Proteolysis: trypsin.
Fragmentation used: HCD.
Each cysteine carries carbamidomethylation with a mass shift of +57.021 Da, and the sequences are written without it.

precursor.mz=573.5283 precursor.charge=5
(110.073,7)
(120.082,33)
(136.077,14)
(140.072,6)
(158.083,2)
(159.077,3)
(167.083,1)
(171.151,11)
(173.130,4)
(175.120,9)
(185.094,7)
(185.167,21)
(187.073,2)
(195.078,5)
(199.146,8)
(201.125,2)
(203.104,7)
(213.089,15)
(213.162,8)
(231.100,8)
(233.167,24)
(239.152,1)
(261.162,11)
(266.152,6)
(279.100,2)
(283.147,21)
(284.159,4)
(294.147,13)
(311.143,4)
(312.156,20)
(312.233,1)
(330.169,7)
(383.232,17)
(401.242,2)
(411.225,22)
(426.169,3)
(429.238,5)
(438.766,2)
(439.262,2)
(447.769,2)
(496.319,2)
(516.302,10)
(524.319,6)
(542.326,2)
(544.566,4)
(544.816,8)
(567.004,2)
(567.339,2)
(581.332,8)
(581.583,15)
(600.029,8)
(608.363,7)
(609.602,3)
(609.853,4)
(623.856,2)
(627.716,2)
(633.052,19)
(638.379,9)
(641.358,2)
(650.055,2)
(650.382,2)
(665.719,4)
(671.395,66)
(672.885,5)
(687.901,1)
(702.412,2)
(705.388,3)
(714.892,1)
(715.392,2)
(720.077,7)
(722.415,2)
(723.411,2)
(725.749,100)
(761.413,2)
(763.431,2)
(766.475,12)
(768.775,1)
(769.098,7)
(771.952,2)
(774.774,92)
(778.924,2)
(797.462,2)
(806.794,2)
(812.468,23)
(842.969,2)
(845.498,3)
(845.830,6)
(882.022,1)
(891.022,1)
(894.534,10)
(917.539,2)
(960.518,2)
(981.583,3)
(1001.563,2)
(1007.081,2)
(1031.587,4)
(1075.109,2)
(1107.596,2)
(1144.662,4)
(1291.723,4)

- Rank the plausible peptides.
  ETVVIFYDVVRVVEALHQKNIVHR - 99%

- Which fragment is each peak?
  110.073 [immonium H], 120.082 [immonium F], 136.077 [immonium Y], 171.151 [int VV-28], 173.130 [int TV-28], 175.120 [y1], 185.167 [int VI-28], 199.146 [int VV], 201.125 [int TV], 203.104 [a2], 213.089 [b2-18], 213.162 [int VI], 231.100 [b2], 233.167 [int IF-28], 261.162 [int IF], 279.100 [int YD], 283.147 [int FY-28], 311.143 [int FY], 312.156 [b3-18], 312.233 [int VVI], 330.169 [b3], 401.242 [a4], 411.225 [b4-18], 426.169 [int FYD], 429.238 [b4], 439.262 [y7-17^2], 447.769 [y7^2], 516.302 [y8^2], 542.326 [b5], 567.004 [y14^3], 567.339 [y14^3 13C], 600.029 [y15^3], 608.363 [y10^2], 633.052 [y16^3], 638.379 [y5], 671.395 [y17^3], 672.885 [y11^2], 722.415 [y12^2], 725.749 [y18^3], 766.475 [y6], 771.952 [y13^2], 774.774 [y19^3], 812.468 [y20^3], 845.498 [y21^3], 845.830 [y21^3 13C], 891.022 [y15-17^2], 894.534 [y7], 1031.587 [y8]

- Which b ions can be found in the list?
  b2, b3, b4 and b5.

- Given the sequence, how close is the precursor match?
  Compared with the calculated m/z (573.5246), the error amounts to +6.4 ppm.

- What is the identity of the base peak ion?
  You are looking at y18^3 at m/z 725.749, which corresponds to the last 18 residues (YDVVRVVEALHQKNIVHR), charge 3+.